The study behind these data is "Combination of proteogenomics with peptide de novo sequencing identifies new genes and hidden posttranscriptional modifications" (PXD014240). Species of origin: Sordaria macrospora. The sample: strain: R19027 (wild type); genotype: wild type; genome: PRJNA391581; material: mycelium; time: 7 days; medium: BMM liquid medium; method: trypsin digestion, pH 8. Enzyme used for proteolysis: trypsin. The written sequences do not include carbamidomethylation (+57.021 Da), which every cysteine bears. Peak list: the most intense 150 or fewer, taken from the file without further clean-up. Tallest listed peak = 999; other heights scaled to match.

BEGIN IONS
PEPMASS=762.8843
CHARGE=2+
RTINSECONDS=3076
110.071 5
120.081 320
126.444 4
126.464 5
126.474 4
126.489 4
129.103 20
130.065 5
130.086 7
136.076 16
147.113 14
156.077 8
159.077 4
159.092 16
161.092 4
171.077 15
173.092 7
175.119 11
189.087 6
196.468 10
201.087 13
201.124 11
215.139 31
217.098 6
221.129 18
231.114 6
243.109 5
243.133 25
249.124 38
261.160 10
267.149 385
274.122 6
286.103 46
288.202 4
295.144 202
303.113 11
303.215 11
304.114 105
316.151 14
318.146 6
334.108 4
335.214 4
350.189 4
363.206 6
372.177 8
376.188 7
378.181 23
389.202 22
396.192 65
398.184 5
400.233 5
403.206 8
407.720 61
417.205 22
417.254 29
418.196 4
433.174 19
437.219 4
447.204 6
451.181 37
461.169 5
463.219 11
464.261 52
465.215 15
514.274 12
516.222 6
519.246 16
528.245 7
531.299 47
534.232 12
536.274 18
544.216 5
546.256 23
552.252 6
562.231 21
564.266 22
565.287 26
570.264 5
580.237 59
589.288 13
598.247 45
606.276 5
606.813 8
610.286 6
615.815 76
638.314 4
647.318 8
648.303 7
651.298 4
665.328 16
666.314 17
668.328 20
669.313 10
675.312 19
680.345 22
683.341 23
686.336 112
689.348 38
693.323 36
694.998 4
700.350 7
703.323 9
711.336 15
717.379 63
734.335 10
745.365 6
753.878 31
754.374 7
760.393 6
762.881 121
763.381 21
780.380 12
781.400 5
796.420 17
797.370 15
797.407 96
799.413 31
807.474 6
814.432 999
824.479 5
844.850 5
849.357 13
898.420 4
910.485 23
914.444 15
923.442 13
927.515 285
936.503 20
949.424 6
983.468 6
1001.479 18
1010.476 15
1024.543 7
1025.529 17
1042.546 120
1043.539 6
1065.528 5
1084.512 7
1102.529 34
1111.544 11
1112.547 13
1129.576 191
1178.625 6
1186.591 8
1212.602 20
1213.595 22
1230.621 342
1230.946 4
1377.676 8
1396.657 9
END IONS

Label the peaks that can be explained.
147.113 y1 +K, 303.215 y2 +R, 417.254 y3 +N, 531.299 y4 +N, 717.379 y5 +W, 814.432 y6 +P, 407.720 y6++, 927.515 y7 +L, 464.261 y7++, 1042.546 y8 +D, 1129.576 y9 +S, 565.287 y9++, 1230.621 y10 +T, 615.815 y10++, 689.348 y11++ +F, 295.144 b2 +FF, 396.192 b3 +T, 598.247 b5 +SD, 711.336 b6 +L, 129.103 y1-H2O, 130.086 y1-NH3, 400.233 y3-NH3, 514.274 y4-NH3, 700.350 y5-NH3, 797.407 y6-NH3, 910.485 y7-NH3, 1112.547 y9-NH3, 1212.602 y10-H2O, 1213.595 y10-NH3, 606.813 y10-H2O++, 680.345 y11-H2O++, 378.181 b3-H2O, 465.215 b4-H2O, 580.237 b5-H2O, 693.323 b6-H2O, 267.149 a2, 683.341 a6, 753.878 p-H2O++, 762.881 p++, 161.092 internal-TS-CO, 171.077 internal-TS-H2O, 189.087 internal-TS, 221.129 internal-FT-CO, 231.114 internal-FT-H2O, 249.124 internal-FT, 286.103 internal-TSD-H2O, 304.114 internal-TSD, 316.151 internal-SDL, 398.184 internal-PWN, 451.181 internal-FTSD, 668.328 internal-PWNNR, 120.081 immonium F, 159.092 immonium W, 754.374 p-H2O++ M+1, 763.381 p++ M+1

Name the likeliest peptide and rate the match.
FFTSDLPWNNRK
Confidence in the match: 99%
Other candidates: none